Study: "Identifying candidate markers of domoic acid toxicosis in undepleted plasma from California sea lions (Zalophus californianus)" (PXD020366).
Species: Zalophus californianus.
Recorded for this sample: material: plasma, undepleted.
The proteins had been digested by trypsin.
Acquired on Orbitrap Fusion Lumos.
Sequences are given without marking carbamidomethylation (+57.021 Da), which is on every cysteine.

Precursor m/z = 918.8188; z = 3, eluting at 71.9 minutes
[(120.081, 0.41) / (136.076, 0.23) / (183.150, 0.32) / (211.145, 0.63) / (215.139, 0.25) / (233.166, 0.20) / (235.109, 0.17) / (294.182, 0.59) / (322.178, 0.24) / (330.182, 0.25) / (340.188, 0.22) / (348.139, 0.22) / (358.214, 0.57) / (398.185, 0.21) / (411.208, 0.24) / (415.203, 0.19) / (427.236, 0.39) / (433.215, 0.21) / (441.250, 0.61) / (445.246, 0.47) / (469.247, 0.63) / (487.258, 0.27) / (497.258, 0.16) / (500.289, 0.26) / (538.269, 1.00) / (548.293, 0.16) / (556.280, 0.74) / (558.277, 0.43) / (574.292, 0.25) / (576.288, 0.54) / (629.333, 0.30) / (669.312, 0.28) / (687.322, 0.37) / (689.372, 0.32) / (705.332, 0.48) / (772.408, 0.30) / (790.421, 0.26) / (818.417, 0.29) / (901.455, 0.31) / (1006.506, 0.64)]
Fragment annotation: {"136.076": "immonium Y", "215.139": "b2", "1006.506": "y8"}
Top candidate: LTQVSVLQYGSSTITAVPWNVAYEK, 60%